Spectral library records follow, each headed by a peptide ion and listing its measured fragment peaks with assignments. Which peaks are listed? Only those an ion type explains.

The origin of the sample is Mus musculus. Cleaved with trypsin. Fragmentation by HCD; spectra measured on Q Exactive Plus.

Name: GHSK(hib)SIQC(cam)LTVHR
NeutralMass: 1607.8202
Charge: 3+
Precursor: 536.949
ions:
- mz: 101.071
  intensity: 123
  label: "imm(Q)"
- mz: 110.072
  intensity: 215
  label: "imm(H)"
- mz: 133.043
  intensity: 298
  label: "imm(C(cam))"
- mz: 156.593
  intensity: 48
  label: "y2^2"
- mz: 167.093
  intensity: 160
  label: "a2"
- mz: 175.119
  intensity: 414
  label: "y1"
- mz: 195.088
  intensity: 472
  label: "b2"
- mz: 264.110
  intensity: 69
  label: "b3-H2O"
- mz: 282.120
  intensity: 135
  label: "b3"
- mz: 283.141
  intensity: 103
  label: "b5-H2O^2"
- mz: 292.146
  intensity: 78
  label: "b5^2"
- mz: 295.151
  intensity: 170
  label: "y2-NH3"
- mz: 302.172
  intensity: 116
  label: "int SK(hib)"
- mz: 312.179
  intensity: 285
  label: "y2"
- mz: 371.193
  intensity: 78
  label: "int SK(hib)S-H2O"
- mz: 389.204
  intensity: 92
  label: "int SK(hib)S"
- mz: 411.248
  intensity: 332
  label: "y3"
- mz: 448.236
  intensity: 67
  label: "y7-H2O^2"
- mz: 448.729
  intensity: 75
  label: "y7-NH3^2"
- mz: 478.241
  intensity: 127
  label: "b4-H2O"
- mz: 495.272
  intensity: 78
  label: "y4-NH3"
- mz: 496.253
  intensity: 176
  label: "b4"
- mz: 512.295
  intensity: 999
  label: "y4"
- mz: 565.274
  intensity: 376
  label: "b5-H2O"
- mz: 583.285
  intensity: 372
  label: "b5"
- mz: 625.381
  intensity: 528
  label: "y5"
- mz: 668.372
  intensity: 79
  label: "a6"
- mz: 678.360
  intensity: 293
  label: "b6-H2O"
- mz: 696.371
  intensity: 241
  label: "b6"
- mz: 776.411
  intensity: 53
  label: "y12^2"
- mz: 785.412
  intensity: 722
  label: "y6"
- mz: 806.418
  intensity: 68
  label: "b7-H2O"
- mz: 824.430
  intensity: 171
  label: "b7"
- mz: 896.446
  intensity: 202
  label: "y7-NH3"
- mz: 913.471
  intensity: 237
  label: "y7"
- mz: 1113.589
  intensity: 81
  label: "y9"
Assignment confidence: fairly confident

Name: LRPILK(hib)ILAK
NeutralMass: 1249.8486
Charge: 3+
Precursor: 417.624
ions:
- mz: 129.103
  intensity: 536
  label: "y1-H2O"
- mz: 130.087
  intensity: 408
  label: "y1-NH3"
- mz: 147.113
  intensity: 745
  label: "y1"
- mz: 157.134
  intensity: 88
  label: "int LA-CO"
- mz: 183.150
  intensity: 320
  label: "int PI-CO"
- mz: 185.129
  intensity: 60
  label: "int LA"
- mz: 200.140
  intensity: 165
  label: "y2-H2O"
- mz: 201.124
  intensity: 46
  label: "y2-NH3"
- mz: 211.145
  intensity: 169
  label: "int PI"
- mz: 218.151
  intensity: 999
  label: "y2"
- mz: 253.167
  intensity: 841
  label: "b2-NH3"
- mz: 270.193
  intensity: 466
  label: "b2"
- mz: 298.215
  intensity: 47
  label: "int ILA"
- mz: 300.229
  intensity: 463
  label: "int LK(hib)-CO"
- mz: 324.231
  intensity: 62
  label: "int PIL"
- mz: 328.224
  intensity: 287
  label: "int LK(hib)"
- mz: 331.235
  intensity: 613
  label: "y3"
- mz: 339.251
  intensity: 162
  label: "a3"
- mz: 349.236
  intensity: 39
  label: "b3-H2O"
- mz: 350.222
  intensity: 35
  label: "b3-NH3"
- mz: 367.246
  intensity: 98
  label: "b3"
- mz: 395.273
  intensity: 28
  label: "b6-H2O^2"
- mz: 404.279
  intensity: 41
  label: "b6^2"
- mz: 441.308
  intensity: 218
  label: "int ILK(hib)"
- mz: 444.319
  intensity: 444
  label: "y4"
- mz: 452.336
  intensity: 859
  label: "a4"
- mz: 463.305
  intensity: 55
  label: "b4-NH3"
- mz: 480.331
  intensity: 930
  label: "b4"
- mz: 565.421
  intensity: 460
  label: "a5"
- mz: 576.386
  intensity: 28
  label: "b5-NH3"
- mz: 593.416
  intensity: 435
  label: "b5"
- mz: 658.453
  intensity: 243
  label: "y5"
- mz: 771.536
  intensity: 44
  label: "y6"
- mz: 779.553
  intensity: 187
  label: "a6"
- mz: 789.534
  intensity: 31
  label: "b6-H2O"
- mz: 807.549
  intensity: 227
  label: "b6"
- mz: 892.642
  intensity: 85
  label: "a7"
- mz: 920.640
  intensity: 40
  label: "b7"
Assignment confidence: fairly confident